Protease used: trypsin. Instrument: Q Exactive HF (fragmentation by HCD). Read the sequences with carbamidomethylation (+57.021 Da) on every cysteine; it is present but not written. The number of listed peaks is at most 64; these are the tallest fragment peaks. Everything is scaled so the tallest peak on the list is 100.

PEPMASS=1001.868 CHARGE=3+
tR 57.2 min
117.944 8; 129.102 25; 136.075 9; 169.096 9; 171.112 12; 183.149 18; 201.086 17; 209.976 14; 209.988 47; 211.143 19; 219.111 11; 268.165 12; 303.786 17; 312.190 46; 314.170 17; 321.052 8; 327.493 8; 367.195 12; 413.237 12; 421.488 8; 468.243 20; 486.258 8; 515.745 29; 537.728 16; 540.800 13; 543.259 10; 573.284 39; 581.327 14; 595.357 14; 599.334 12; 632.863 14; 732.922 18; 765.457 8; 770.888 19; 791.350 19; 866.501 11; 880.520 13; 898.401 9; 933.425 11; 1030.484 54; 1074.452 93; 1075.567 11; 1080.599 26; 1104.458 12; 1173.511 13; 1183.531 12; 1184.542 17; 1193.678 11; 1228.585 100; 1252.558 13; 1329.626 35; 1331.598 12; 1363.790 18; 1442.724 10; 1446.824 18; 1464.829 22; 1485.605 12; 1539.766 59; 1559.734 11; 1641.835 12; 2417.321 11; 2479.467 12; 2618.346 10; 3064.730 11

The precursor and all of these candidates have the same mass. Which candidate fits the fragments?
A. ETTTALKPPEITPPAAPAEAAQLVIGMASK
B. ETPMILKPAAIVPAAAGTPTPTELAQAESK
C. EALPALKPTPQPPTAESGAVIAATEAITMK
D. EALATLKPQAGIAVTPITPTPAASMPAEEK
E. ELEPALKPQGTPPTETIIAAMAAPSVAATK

It is D, EALATLKPQAGIAVTPITPTPAASMPAEEK.

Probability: 99%
Annotated peaks:
129.102,y1-H2O+
169.096,internal-PA
171.112,internal-GI
183.149,internal-PI-CO
201.086,b2+
211.143,internal-PI
312.190,internal-TPI
314.170,b3+
367.195,b4-H2O+
413.237,internal-TPIT
468.243,b5-H2O+
486.258,b5+
515.745,y10++
540.800,b11++
573.284,y5+
581.327,b6-H2O+
599.334,b6+
632.863,b13++
732.922,b15++
791.350,y7+
933.425,y9+
1030.484,y10+
1080.599,b11+
1193.678,b12+
1228.585,y12+
1329.626,y13+
1363.790,b14+
1442.724,y14+
1446.824,b15-H2O+
1464.829,b15+
1539.766,y15+